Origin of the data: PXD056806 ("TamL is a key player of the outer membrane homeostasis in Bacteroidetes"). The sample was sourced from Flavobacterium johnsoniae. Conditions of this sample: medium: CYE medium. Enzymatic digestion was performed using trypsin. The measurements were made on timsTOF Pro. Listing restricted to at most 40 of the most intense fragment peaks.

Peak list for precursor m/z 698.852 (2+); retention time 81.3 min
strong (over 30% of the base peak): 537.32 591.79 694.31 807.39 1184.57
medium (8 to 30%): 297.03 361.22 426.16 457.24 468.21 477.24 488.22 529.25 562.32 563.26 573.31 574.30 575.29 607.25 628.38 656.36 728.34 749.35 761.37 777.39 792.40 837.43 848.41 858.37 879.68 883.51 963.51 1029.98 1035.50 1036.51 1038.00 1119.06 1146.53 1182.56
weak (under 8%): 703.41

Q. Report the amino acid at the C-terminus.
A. K = lysine.

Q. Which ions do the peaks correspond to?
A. 563.26 is y5, 694.31 is y6, 807.39 is y7, 1035.50 is y9, 1182.56 is y10, 591.79 is y10++, 477.24 is b4, 703.41 is b6, 1036.51 is y9 isotope

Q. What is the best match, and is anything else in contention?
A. TLFDLLMESAEK
Posterior probability: 99%

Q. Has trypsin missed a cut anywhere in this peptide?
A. No missed sites.

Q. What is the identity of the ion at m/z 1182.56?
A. Assignment for m/z 1182.56: y10, i.e. the last 10 residues (FDLLMESAEK), charge 1+.

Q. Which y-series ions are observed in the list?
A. y5, y6, y7, y9 and y10.

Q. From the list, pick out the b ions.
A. b4 and b6.